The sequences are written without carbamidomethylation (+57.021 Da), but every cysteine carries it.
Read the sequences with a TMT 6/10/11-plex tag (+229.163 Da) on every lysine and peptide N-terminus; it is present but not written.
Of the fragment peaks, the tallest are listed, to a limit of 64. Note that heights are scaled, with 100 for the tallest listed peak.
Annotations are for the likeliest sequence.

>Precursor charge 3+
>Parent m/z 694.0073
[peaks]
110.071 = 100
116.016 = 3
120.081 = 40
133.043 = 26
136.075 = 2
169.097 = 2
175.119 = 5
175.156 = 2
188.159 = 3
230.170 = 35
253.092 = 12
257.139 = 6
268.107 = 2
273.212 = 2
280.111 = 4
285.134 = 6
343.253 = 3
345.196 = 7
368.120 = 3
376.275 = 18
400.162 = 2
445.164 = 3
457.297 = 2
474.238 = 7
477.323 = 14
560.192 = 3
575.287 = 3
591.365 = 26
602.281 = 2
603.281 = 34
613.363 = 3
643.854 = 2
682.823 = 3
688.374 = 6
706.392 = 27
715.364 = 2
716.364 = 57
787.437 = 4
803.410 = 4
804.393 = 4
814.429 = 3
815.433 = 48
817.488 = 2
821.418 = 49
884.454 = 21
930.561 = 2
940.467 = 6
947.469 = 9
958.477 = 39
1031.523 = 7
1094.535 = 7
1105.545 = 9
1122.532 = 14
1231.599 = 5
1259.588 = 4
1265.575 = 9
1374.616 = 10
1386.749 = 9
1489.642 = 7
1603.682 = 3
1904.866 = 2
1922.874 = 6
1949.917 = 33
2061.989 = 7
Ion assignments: 376.275 [y(1)] | 477.323 [y(2)] | 591.365 [y(3)] | 706.392 [y(4)] | 821.418 [y(5)] | 958.477 [y(6)] | 1105.545 [y(7)] | 1265.575 [y(8)] | 682.823 [y(9)++] | 345.196 [b(1)] | 474.238 [b(2)] | 603.281 [b(3)] | 716.364 [b(4)] | 815.433 [b(5)] | 1122.532 [b(7)] | 1259.588 [b(8)] | 1374.616 [b(9)] | 1489.642 [b(10)] | 1603.682 [b(11)] | 803.410 [y(5)-H2O] | 804.393 [y(5)-NH3] | 940.467 [y(6)-H2O] | 575.287 [a(3)] | 688.374 [a(4)] | 787.437 [a(5)] | 1094.535 [a(7)] | 1231.599 [a(8)] | 253.092 [int(HD)] | 257.139 [int(FH-CO)] | 285.134 [int(FH)] | 368.120 [int(HDD)] | 400.162 [int(FHD)] | 445.164 [int(CFH)] | 560.192 [int(CFHD)] | 110.071 [imm H] | 120.081 [imm F] | 133.043 [imm C(cam)] | 230.170 [cleaved tag]
ID: DEELVCFHDDNTK, near certain
Modified residues: only the fixed ones
Calculated mass: 2078.9985 Da
Matched intensity: 83%
Species: Nematostella vectensis
Observed mass: 2079.000 Da
Residues whose order the peaks leave open: none

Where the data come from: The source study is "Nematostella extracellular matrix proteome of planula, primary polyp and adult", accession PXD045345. Source species: Nematostella vectensis. Sample details: material: decellularized mesoglea (extracellular matrix). Digestion: trypsin. The mass spectrometer was Q Exactive.